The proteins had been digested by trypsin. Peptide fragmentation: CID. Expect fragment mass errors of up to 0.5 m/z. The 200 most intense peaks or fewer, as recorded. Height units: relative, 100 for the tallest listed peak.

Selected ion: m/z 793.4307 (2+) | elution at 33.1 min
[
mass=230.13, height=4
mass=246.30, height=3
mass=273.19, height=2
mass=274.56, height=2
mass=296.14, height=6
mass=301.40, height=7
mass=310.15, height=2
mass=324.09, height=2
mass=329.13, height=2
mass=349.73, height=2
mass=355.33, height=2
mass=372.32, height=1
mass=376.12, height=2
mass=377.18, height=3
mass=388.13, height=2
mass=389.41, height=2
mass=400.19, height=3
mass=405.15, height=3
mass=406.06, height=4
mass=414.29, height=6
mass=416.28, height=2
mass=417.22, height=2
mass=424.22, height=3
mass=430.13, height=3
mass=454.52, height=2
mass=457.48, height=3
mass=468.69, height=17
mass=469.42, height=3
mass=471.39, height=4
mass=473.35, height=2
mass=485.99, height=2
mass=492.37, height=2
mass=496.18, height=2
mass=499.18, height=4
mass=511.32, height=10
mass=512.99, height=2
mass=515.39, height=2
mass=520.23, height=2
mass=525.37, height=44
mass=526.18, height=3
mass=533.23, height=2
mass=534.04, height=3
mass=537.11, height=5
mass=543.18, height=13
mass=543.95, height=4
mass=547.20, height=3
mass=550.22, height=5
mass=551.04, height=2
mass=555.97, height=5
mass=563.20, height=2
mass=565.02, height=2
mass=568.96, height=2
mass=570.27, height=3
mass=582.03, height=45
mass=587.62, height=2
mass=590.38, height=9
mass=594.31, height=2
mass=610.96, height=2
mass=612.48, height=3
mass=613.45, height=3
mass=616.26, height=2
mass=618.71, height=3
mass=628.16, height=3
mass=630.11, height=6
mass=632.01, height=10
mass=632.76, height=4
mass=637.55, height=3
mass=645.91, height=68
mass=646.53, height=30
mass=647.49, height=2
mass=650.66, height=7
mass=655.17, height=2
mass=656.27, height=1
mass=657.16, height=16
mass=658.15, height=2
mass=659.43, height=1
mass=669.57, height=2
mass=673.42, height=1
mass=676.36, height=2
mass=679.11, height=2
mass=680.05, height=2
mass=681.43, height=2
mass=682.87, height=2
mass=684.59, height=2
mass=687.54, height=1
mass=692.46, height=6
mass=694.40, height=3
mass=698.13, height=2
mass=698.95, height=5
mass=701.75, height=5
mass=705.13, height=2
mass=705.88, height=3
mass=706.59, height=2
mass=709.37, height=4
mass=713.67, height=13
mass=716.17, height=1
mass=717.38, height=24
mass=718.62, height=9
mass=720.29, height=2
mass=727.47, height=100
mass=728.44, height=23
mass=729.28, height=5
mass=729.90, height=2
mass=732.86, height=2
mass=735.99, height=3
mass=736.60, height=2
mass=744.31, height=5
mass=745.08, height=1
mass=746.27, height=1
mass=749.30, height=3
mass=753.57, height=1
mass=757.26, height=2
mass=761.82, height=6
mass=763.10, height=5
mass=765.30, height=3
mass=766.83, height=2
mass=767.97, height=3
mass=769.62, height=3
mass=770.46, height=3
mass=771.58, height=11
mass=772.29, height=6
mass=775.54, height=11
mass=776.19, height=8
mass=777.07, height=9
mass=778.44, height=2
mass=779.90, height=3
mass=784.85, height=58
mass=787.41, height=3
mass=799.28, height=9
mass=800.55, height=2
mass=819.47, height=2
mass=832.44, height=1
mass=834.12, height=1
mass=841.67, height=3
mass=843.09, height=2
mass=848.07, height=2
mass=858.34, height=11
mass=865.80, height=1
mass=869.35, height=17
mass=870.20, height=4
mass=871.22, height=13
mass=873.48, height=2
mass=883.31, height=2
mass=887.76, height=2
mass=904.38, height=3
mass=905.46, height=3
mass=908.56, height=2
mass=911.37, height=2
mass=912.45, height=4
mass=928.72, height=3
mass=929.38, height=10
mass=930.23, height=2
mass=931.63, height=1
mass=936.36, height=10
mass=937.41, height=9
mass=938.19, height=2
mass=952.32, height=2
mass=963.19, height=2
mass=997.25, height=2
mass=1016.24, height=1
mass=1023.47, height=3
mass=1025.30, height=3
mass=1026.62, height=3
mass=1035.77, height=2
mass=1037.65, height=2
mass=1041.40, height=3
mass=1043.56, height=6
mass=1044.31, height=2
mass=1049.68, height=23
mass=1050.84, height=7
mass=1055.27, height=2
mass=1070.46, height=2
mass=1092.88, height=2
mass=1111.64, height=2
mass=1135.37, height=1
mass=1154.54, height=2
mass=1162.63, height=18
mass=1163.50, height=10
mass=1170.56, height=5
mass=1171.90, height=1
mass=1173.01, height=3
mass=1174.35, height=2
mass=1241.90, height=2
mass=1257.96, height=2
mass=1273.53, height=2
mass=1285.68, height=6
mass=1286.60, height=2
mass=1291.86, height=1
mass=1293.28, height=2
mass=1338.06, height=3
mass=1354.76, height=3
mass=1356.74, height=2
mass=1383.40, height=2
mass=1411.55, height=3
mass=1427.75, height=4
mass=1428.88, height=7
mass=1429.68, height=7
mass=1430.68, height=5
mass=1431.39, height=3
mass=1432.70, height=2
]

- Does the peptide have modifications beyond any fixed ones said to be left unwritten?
  Yes, it carries a TMT 6/10/11-plex tag on the N-terminus.

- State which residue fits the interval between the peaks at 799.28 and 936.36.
  A residue mass of 137.06, that of histidine (H), matches the observed gap of 137.08.

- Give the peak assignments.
  y2 (296.14) | b2 (400.19) | y3 (424.22) | b7^2 (468.69) | a3 (471.39) | b3 (499.18) | b8^2 (525.37) | y4 (537.11) | b9^2 (582.03) | b4 (613.45) | b10^2 (645.91) | b11^2 (727.47) | precursor-18^2 (784.85) | y6 (787.41) | b6 (799.28) | y7 (858.34) | b7 (936.36) | b8 (1049.68) | b8 M+1 (1050.84) | y9-17 (1070.46) | b9 (1162.63) | b9 M+1 (1163.50)

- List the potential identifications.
  (tmt)-VAVNDAHLLQYN
How sure: 0.98

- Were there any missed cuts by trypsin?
  No site was missed.

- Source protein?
  Galectin-3 (LGALS3, P17931), residues 211 to 222.